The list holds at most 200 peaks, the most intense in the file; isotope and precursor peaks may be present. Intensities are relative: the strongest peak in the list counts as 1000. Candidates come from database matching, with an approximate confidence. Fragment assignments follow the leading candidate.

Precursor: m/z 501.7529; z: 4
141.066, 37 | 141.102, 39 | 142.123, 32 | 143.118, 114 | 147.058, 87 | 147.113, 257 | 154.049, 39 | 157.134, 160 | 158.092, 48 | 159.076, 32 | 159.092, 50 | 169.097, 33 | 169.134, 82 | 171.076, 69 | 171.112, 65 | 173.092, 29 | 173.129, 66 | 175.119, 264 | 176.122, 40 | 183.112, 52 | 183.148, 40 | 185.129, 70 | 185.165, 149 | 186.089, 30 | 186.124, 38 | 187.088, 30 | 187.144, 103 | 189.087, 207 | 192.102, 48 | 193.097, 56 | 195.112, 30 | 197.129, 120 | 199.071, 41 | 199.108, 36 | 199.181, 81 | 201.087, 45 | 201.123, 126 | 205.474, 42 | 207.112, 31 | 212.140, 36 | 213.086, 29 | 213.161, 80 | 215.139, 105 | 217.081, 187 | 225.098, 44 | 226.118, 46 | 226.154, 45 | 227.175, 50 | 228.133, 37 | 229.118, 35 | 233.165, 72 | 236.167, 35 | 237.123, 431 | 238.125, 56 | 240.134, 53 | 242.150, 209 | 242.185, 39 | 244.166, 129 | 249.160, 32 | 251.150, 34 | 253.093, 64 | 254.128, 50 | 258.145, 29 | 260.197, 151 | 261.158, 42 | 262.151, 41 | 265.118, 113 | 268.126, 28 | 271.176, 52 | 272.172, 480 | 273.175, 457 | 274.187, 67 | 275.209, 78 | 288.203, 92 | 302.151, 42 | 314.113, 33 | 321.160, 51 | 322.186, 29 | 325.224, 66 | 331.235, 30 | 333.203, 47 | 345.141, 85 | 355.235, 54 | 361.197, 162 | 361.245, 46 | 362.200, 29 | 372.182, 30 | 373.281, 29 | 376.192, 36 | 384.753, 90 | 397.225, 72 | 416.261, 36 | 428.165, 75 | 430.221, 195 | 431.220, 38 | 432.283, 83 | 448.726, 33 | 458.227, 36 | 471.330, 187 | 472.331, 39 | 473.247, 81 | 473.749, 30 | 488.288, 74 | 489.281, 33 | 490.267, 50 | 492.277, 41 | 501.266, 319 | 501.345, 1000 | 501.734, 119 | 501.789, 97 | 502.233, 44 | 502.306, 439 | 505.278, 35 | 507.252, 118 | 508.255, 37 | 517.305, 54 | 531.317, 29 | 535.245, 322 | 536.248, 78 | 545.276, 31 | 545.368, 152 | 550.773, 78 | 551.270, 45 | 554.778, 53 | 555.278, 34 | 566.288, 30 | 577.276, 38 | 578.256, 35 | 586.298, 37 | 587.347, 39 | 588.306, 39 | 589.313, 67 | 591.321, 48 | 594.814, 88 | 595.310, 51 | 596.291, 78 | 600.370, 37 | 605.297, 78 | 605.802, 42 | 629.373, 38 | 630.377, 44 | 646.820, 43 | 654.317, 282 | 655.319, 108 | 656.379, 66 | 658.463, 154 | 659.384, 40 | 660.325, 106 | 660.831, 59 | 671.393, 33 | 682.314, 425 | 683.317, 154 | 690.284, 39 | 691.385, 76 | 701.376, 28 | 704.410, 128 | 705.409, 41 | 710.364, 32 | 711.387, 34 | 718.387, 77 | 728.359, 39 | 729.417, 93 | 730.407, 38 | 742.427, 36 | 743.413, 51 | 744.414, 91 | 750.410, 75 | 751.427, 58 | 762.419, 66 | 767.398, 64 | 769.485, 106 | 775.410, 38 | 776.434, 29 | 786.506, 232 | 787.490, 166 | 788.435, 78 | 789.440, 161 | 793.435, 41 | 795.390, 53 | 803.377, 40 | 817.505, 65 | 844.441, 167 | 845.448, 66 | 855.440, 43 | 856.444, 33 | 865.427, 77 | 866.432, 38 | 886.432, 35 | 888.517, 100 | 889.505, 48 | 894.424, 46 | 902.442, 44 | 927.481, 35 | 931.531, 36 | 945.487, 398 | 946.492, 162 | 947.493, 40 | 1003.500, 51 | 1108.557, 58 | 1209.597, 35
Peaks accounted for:
  147.113 y1 +K
  275.209 y2 +K
  471.330 y4 +PV
  236.167 y4++
  600.370 y5 +E
  729.417 y6 +E
  844.441 y7 +D
  945.487 y8 +T
  473.247 y8++
  1108.557 y9 +Y
  554.778 y9++
  1209.597 y10 +T
  605.297 y10++
  361.197 b3 +RGF
  535.245 b4 +C(pam)
  268.126 b4++
  682.314 b5 +F
  795.390 b6 +I
  448.726 b7++ +T
  927.481 y8-H2O
  596.291 y10-H2O++
  333.203 a3
  507.252 a4
  654.317 a5
  767.398 a6
  325.224 int(PVK)
  362.200 b3 M+1
  472.331 y4 M+1
  473.749 y8++ M+1
  508.255 a4 M+1
  536.248 b4 M+1
  555.278 y9++ M+1
  605.802 y10++ M+1
  655.319 a5 M+1
  683.317 b5 M+1
  845.448 y7 M+1
  946.492 y8 M+1
  947.493 y8 M+2
Suggested sequence: RGFC(pam)FITYTDEEPVKK (strong)
PTMs: propionamide on C4; Chemical formula: C91H138N22O27S; Precursor error: +0.1 ppm; Explained intensity: 24%; From protein: Heterogeneous nuclear ribonucleoprotein D-like (HNRNPDL, O14979); Residues: 274-289; Organism: Homo sapiens; Stretches of unproven order: R1-F3, P13-V14

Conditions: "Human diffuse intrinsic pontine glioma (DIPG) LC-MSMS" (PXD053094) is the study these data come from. The sample under study is from Homo sapiens. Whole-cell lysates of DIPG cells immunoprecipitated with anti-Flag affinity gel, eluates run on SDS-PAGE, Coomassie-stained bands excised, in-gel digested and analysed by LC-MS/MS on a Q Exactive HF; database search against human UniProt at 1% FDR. Sample conditions: material: anti-Flag immunoprecipitate from whole-cell lysate; extract: Flag affinity pull-down, SDS-PAGE gel bands. Digestion was done with trypsin. Instrument and fragmentation method: Q Exactive HF, HCD.